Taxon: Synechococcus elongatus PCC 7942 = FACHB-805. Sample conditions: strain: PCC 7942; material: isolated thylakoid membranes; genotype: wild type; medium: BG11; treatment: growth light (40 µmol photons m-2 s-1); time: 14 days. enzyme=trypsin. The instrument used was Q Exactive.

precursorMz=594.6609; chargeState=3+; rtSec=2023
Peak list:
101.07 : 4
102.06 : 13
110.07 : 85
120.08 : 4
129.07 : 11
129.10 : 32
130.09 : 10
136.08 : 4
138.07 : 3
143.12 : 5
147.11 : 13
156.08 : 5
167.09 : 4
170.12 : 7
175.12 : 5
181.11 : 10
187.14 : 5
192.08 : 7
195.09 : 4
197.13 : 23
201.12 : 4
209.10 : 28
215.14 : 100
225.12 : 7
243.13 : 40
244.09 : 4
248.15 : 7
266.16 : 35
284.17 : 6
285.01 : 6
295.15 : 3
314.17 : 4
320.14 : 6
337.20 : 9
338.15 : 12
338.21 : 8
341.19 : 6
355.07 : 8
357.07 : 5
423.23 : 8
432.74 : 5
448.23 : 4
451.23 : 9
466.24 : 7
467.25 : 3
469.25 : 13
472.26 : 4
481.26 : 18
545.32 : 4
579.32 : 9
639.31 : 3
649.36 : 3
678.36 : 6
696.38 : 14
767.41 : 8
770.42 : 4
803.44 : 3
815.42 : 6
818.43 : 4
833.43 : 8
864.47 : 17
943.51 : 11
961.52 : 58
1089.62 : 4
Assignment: EILEAHKPPAGGLGAGHK [0.99]
Modifications: none
Chemical formula: C79H128N24O23
Monoisotopic mass: 1780.9584 Da
Precursor error: +1.4 ppm
Matched intensity: 79%
Bonds covered: 11 of 17
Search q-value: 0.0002
Species: Synechococcus elongatus
Stretches of unproven order: E1-I2, L3-E4, A5-H6, G11-L13, G14-A15
Fragment assignments: [(101.07, "internal AG-CO"), (102.06, "a_1"), (110.07, "imm H"), (129.07, "internal AG"), (129.10, "y_1-H2O"), (130.09, "y_1-NH3"), (147.11, "y_1"), (167.09, "internal GH-CO"), (181.11, "internal AH-CO"), (195.09, "internal GH"), (209.10, "internal AH"), (215.14, "a_2"), (225.12, "b_2-H2O"), (243.13, "b_2"), (266.16, "y_2-H2O"), (284.17, "y_2"), (314.17, "internal LEA"), (320.14, "internal EAH-H2O"), (337.20, "internal AHK"), (338.15, "internal EAH"), (338.21, "b_3-H2O"), (341.19, "y_3"), (432.74, "y_10 2+"), (451.23, "internal LEAH"), (466.24, "internal EAHK"), (467.25, "b_4-H2O"), (469.25, "y_5"), (481.26, "y_11 2+"), (545.32, "y_12 2+"), (649.36, "y_14 2+"), (696.38, "y_8"), (767.41, "y_9"), (770.42, "y_16 2+"), (803.44, "b_7-H2O"), (818.43, "b_17 2+"), (864.47, "y_10"), (961.52, "y_11"), (1089.62, "y_12")]